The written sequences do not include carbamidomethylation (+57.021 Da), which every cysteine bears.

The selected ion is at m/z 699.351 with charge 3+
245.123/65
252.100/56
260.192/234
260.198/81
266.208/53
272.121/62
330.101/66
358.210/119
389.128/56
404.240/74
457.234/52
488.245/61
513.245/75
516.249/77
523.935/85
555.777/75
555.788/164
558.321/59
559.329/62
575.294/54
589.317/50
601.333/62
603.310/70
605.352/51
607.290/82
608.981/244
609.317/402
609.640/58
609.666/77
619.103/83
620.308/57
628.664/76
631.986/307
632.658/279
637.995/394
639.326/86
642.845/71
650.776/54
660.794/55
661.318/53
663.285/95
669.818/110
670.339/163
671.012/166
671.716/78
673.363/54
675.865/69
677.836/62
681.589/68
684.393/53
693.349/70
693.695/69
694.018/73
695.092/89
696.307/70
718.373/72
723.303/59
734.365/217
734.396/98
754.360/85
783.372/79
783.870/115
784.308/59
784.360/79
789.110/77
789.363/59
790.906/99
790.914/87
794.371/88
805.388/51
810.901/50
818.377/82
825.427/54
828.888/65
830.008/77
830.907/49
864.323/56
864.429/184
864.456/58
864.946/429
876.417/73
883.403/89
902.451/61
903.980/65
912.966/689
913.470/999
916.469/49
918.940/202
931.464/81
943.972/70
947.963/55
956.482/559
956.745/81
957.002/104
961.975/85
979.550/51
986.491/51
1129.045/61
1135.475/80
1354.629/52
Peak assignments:
260.198 y2
555.788 y9++
620.308 y10++
1354.629 y11
677.836 y11++
734.365 y12++
790.906 y13++
864.429 y14++
912.966 y15++
608.981 y15+++
956.482 y16++
637.995 y16+++
670.339 y17+++
272.121 b3
516.249 b5
986.491 b9
918.940 b16++
903.980 y15-H2O++
947.963 y16-NH3++
693.349 precursor-H2O+++
358.210 int PFI
609.317 y15+++ isotope
913.470 y15++ isotope
Peptide: SPSPFILDENGNRFFDIK
Probability correct: 99%
Could also be: none close
PTMs: none | Elemental formula: C96H142N24O29 | Bonds covered: 10 of 17 | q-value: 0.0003 | Protein match: 1-deoxy-D-xylulose-5-phosphate synthase (NEF87_004248, A0ABY6HWR4) | Species: Candidatus Lokiarchaeum | Neutral mass: 2095.031 Da

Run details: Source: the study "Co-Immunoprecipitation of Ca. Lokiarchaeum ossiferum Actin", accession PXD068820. Sample origin: Candidatus Lokiarchaeum ossiferum. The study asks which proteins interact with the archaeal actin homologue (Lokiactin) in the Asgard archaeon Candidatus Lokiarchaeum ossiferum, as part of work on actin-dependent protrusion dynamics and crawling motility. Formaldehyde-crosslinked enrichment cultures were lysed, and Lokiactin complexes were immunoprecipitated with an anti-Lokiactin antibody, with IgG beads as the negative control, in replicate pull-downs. Sample conditions: material: formaldehyde-crosslinked cell lysate; treatment: anti-Lokiactin antibody pull-down; extract: immunoprecipitation, on-bead digest. The digest was prepared with trypsin. The spectra were recorded on timsTOF HT.